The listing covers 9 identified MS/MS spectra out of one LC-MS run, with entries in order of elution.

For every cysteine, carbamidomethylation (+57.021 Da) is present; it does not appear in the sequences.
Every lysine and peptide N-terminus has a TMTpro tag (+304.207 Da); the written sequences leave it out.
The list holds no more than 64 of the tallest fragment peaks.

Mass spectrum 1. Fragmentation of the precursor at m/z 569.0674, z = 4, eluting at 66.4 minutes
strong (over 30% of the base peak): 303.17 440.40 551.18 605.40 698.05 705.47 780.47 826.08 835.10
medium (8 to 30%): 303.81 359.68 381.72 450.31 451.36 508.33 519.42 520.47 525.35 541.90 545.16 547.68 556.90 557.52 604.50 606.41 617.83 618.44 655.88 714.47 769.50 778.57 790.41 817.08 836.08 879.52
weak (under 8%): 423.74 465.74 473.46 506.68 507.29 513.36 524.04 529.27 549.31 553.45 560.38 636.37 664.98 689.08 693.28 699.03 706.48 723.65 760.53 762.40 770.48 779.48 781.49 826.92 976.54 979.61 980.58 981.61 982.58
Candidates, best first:
#1 MLSSGVCTSTVQLPGK: very high
Matched intensity: 65%; Neutral mass: 2272.240 Da
Matched peaks: 508.33 -> y_2, 605.40 -> y_3, 303.17 -> y_3^2, 473.46 -> y_6^2, 617.83 -> y_9^2, 698.05 -> y_10^2, 549.31 -> b_2, 636.37 -> b_3, 780.47 -> b_5, 879.52 -> b_6, 440.40 -> b_6^2, 520.47 -> b_7^2, 664.98 -> b_10^2, 714.47 -> b_11^2, 778.57 -> b_12^2, 835.10 -> b_13^2, 762.40 -> b_5-H2O, 655.88 -> b_10-H2O^2, 769.50 -> b_12-H2O^2, 826.08 -> b_13-H2O^2, 705.47 -> b_11-H2O^2 or b_4-H2O, 606.41 -> y_3 13C, 781.49 -> b_5 13C

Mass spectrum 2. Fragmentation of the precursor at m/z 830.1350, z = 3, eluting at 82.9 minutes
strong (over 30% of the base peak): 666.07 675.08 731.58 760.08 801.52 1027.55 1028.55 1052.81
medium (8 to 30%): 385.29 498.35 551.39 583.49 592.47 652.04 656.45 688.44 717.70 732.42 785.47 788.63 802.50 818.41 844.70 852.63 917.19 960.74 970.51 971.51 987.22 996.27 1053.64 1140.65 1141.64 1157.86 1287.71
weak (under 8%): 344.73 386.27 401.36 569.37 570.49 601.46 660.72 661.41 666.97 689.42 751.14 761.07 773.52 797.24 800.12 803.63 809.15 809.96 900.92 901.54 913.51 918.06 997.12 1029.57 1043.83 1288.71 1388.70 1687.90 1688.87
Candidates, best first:
#1 VFHLPTTTFIGGQESALPLR: very high
Matched intensity: 84%; Neutral mass: 2487.383 Da
Matched peaks: 385.29 -> y_3, 498.35 -> y_4, 569.37 -> y_5, 656.45 -> y_6, 785.47 -> y_7, 913.51 -> y_8, 970.51 -> y_9, 1027.55 -> y_10, 1140.65 -> y_11, 1287.71 -> y_12, 1388.70 -> y_13, 1687.90 -> y_16, 844.70 -> y_16^2, 900.92 -> y_17^2, 688.44 -> b_3, 344.73 -> b_3^2, 801.52 -> b_4, 401.36 -> b_4^2, 601.46 -> b_8^2, 675.08 -> b_9^2, 731.58 -> b_10^2, 760.08 -> b_11^2, 788.63 -> b_12^2, 852.63 -> b_13^2, 917.19 -> b_14^2, 996.27 -> b_16^2, 1052.81 -> b_17^2, 1157.86 -> b_19^2, 592.47 -> b_8-H2O^2, 666.07 -> b_9-H2O^2, 751.14 -> b_11-H2O^2, 987.22 -> b_16-H2O^2, 773.52 -> a_4, 551.39 -> b_2 or y_5-H2O, 960.74 -> b_15^2 or y_18-H2O^2, 386.27 -> y_3 13C, 689.42 -> b_3 13C, 802.50 -> b_4 13C, 971.51 -> y_9 13C, 1028.55 -> y_10 13C, 1141.64 -> y_11 13C, 1288.71 -> y_12 13C, 1688.87 -> y_16 13C

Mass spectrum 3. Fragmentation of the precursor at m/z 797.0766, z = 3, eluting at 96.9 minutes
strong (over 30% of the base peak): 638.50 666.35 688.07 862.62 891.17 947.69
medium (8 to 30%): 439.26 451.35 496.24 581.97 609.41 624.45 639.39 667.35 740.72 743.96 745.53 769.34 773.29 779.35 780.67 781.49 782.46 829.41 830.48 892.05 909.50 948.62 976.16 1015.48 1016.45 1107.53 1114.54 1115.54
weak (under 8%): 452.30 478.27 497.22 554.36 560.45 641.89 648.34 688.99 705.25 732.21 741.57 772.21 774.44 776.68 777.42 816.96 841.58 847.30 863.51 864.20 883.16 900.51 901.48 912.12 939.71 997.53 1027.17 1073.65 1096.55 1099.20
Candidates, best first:
#1 FTYGFQNIVDAYGIGTYR: very high
Matched intensity: 64%; Neutral mass: 2388.208 Da
Matched peaks: 439.26 -> y_3, 496.24 -> y_4, 609.41 -> y_5, 666.35 -> y_6, 829.41 -> y_7, 900.51 -> y_8, 1015.48 -> y_9, 1114.54 -> y_10, 773.29 -> b_4, 581.97 -> b_7^2, 638.50 -> b_8^2, 688.07 -> b_9^2, 745.53 -> b_10^2, 862.62 -> b_12^2, 891.17 -> b_13^2, 947.69 -> b_14^2, 976.16 -> b_15^2, 478.27 -> y_4-H2O, 648.34 -> y_6-H2O, 1096.55 -> y_10-H2O, 497.22 -> y_4 13C, 667.35 -> y_6 13C, 774.44 -> b_4 13C, 830.48 -> y_7 13C, 1016.45 -> y_9 13C, 1115.54 -> y_10 13C

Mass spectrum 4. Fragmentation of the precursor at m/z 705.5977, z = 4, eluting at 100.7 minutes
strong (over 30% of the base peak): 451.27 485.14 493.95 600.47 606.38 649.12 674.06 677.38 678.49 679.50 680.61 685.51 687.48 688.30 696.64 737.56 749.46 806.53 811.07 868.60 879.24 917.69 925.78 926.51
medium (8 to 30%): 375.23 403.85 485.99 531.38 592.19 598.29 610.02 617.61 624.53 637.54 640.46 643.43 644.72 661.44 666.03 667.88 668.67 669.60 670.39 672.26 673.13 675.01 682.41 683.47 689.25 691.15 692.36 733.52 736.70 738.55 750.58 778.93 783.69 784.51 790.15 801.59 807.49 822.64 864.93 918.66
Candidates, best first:
#1 LLFAGYDDFNCNVWDSM(ox)K: very high
Matched intensity: 41%; Neutral mass: 2818.362 Da
Matched peaks: 451.27 -> y_1, 598.29 -> y_2, 685.51 -> y_3, 493.95 -> y_5^2, 737.56 -> y_9^2, 868.60 -> y_11^2, 925.78 -> y_12^2, 531.38 -> b_2, 678.49 -> b_3, 749.46 -> b_4, 806.53 -> b_5, 674.06 -> b_9^2, 917.69 -> b_13^2, 600.47 -> y_7^2 or b_8^2, 811.07 -> y_10^2 or b_11^2, 750.58 -> b_4 13C, 807.49 -> b_5 13C

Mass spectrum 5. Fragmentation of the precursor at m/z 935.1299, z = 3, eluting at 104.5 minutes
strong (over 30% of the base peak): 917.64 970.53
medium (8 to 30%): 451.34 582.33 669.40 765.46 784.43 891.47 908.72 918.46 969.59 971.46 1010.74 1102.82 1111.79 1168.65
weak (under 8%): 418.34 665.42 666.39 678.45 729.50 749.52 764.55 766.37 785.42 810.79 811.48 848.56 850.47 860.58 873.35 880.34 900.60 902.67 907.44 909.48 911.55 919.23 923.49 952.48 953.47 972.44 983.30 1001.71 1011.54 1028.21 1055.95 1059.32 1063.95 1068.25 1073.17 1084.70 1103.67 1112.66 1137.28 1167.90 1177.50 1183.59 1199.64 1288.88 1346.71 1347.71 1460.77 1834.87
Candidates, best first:
#1 LLFAGYDDFNCNVWDSMK: very high
Matched intensity: 63%; Neutral mass: 2802.368 Da
Matched peaks: 451.34 -> y_1, 582.33 -> y_2, 669.40 -> y_3, 784.43 -> y_4, 970.53 -> y_5, 1183.59 -> y_7, 729.50 -> y_9^2, 860.58 -> y_11^2, 1834.87 -> y_12, 1028.21 -> y_14^2, 1137.28 -> y_16^2, 418.34 -> b_1, 678.45 -> b_3, 749.52 -> b_4, 969.59 -> b_6, 1084.70 -> b_7, 1199.64 -> b_8, 1346.71 -> b_9, 1460.77 -> b_10, 917.64 -> b_13^2, 1010.74 -> b_14^2, 1068.25 -> b_15^2, 1111.79 -> b_16^2, 952.48 -> y_5-H2O, 1102.82 -> b_16-H2O^2, 908.72 -> b_13-H2O^2 or y_12-H2O^2, 785.42 -> y_4 13C, 971.46 -> y_5 13C, 1347.71 -> b_9 13C

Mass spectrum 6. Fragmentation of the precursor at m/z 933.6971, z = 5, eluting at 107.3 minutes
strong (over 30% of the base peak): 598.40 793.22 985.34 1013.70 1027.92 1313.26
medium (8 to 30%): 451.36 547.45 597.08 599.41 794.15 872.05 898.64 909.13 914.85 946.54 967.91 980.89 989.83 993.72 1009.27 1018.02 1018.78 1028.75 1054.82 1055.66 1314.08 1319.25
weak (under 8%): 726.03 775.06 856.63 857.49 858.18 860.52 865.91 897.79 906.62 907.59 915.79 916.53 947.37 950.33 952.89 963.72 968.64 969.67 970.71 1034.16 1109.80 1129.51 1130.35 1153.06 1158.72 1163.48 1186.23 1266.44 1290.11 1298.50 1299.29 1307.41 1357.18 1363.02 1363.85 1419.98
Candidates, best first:
#1 SGSAADTQAVADAVTYQLGFHSIELNEPPLVHTAASLFK: high
Matched intensity: 22%; Neutral mass: 4663.449 Da
Matched peaks: 451.36 -> y_1, 598.40 -> y_2, 857.49 -> y_13^2, 914.85 -> y_14^2, 909.13 -> y_22^3, 547.45 -> b_9^2, 597.08 -> b_10^2, 793.22 -> b_6 or y_12^2, 599.41 -> y_2 13C

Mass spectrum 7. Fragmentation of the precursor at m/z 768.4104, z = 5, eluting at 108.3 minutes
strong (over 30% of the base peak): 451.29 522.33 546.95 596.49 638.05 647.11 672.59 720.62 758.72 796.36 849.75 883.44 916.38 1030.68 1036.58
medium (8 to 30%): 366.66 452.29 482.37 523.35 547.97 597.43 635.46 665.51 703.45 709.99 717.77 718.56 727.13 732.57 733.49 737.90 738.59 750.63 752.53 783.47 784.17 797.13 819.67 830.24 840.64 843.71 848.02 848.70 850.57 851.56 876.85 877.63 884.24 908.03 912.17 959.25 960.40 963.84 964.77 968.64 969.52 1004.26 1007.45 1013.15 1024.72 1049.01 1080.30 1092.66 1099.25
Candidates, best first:
#1 LVGEFLEVTCINPTFICDHPQIMSPLAK: very high
Matched intensity: 44%; Neutral mass: 3837.016 Da
Matched peaks: 451.29 -> y_1, 522.33 -> y_2, 635.46 -> y_3, 732.57 -> y_4, 819.67 -> y_5, 1080.30 -> y_16^2, 720.62 -> y_16^3, 758.72 -> y_17^3, 796.36 -> y_18^3, 849.75 -> y_19^3, 883.44 -> y_20^3, 916.38 -> y_21^3, 703.45 -> b_4, 1092.66 -> b_7, 1013.15 -> b_15^2, 1004.26 -> b_15-H2O^2, 596.49 -> y_8^2 or b_8^2, 452.29 -> y_1 13C, 523.35 -> y_2 13C, 733.49 -> y_4 13C

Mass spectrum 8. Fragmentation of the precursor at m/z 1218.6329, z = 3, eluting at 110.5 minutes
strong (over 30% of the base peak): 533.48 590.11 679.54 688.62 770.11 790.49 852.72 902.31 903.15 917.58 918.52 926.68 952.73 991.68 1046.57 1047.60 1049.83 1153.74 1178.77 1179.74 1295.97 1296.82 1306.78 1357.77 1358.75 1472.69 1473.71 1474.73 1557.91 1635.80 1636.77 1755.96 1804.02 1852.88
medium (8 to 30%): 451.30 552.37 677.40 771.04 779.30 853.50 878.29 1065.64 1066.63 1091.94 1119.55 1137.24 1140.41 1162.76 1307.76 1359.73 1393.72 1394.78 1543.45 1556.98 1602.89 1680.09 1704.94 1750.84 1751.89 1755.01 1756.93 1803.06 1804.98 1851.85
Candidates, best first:
#1 SALTIQFIQSYFVTDYDPTIEDSYTK: very high
Matched intensity: 58%; Neutral mass: 3652.877 Da
Matched peaks: 451.30 -> y_1, 552.37 -> y_2, 917.58 -> y_5, 1046.57 -> y_6, 1357.77 -> y_9, 679.54 -> y_9^2, 1472.69 -> y_10, 1635.80 -> y_11, 1750.84 -> y_12, 1851.85 -> y_13, 926.68 -> y_13^2, 1049.83 -> y_15^2, 677.40 -> b_4, 790.49 -> b_5, 918.52 -> b_6, 1065.64 -> b_7, 1178.77 -> b_8, 1306.78 -> b_9, 1393.72 -> b_10, 1556.98 -> b_11, 1803.06 -> b_13, 902.31 -> b_13^2, 952.73 -> b_14^2, 1091.94 -> b_16^2, 1047.60 -> y_6 13C, 1066.63 -> b_7 13C, 1179.74 -> b_8 13C, 1307.76 -> b_9 13C, 1358.75 -> y_9 13C, 1394.78 -> b_10 13C, 1473.71 -> y_10 13C, 1557.91 -> b_11 13C, 1636.77 -> y_11 13C, 1751.89 -> y_12 13C

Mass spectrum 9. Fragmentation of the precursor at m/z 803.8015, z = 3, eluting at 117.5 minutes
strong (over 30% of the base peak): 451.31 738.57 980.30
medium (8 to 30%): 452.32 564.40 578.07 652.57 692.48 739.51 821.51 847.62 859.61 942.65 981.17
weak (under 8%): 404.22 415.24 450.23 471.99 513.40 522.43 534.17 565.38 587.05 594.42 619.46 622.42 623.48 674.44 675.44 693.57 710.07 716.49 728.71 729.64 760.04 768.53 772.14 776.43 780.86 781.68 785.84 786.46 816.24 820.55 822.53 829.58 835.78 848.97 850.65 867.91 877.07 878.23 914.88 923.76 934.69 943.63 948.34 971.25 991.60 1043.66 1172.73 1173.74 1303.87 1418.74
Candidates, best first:
#1 VLAQLLTEMDGIEQLK: very high
Matched intensity: 73%; Neutral mass: 2408.383 Da
Matched peaks: 451.31 -> y_1, 564.40 -> y_2, 692.48 -> y_3, 821.51 -> y_4, 934.69 -> y_5, 991.60 -> y_6, 619.46 -> y_8^2, 847.62 -> y_12^2, 404.22 -> b_1, 716.49 -> b_4, 829.58 -> b_5, 942.65 -> b_6, 1043.66 -> b_7, 1172.73 -> b_8, 587.05 -> b_8^2, 1303.87 -> b_9, 652.57 -> b_9^2, 1418.74 -> b_10, 710.07 -> b_10^2, 738.57 -> b_11^2, 859.61 -> b_13^2, 980.30 -> b_15^2, 674.44 -> y_3-H2O, 578.07 -> b_8-H2O^2, 452.32 -> y_1 13C, 565.38 -> y_2 13C, 693.57 -> y_3 13C, 822.53 -> y_4 13C, 943.63 -> b_6 13C, 1173.74 -> b_8 13C

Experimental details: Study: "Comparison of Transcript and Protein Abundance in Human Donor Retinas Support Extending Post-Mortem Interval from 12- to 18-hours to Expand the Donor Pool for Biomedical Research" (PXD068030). The origin of the sample is Homo sapiens. The sample: material: retina (macular punch inferior to fovea); mixed in multiplex: post-mortem interval 12 h and 18 h, 7 donors; fraction: high pH fraction 33% acetonitrile. Digestion enzyme: trypsin. Tandem mass spectra were obtained on Orbitrap Eclipse by means of CID fragmentation. MS2 resolution: low (0.5 m/z tolerance).